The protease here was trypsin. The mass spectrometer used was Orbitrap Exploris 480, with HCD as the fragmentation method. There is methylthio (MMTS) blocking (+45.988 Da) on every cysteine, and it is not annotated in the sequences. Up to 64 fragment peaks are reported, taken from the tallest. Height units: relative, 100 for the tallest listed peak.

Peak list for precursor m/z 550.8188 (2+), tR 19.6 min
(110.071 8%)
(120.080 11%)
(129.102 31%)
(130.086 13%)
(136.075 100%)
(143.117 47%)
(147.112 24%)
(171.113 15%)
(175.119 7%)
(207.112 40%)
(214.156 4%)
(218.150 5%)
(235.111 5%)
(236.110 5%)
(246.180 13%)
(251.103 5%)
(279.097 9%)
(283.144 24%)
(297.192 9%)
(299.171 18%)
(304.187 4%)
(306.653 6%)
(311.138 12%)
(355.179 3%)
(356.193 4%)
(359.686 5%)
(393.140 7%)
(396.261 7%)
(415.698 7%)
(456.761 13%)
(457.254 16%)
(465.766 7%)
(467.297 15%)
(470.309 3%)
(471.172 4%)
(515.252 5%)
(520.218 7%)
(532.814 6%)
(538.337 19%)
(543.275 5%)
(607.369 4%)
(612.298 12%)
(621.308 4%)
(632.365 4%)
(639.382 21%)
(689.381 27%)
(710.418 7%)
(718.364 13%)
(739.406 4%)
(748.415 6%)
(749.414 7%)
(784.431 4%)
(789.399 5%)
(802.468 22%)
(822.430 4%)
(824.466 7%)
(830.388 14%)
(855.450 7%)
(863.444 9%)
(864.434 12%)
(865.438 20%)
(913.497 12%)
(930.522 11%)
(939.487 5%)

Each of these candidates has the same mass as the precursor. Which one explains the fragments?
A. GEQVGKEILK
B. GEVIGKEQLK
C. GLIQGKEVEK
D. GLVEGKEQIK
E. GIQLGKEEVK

Option: E; peptide: GIQLGKEEVK.

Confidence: 0.99
Assignments:
129.102	y1-H2O
130.086	y1-NH3
143.117	a2
147.112	y1
171.113	b2
246.180	y2
299.171	b3
456.761	y8-H2O²⁺
457.254	y8-NH3²⁺
465.766	y8²⁺
632.365	y5
689.381	y6
802.468	y7
855.450	b8
913.497	y8-NH3
930.522	y8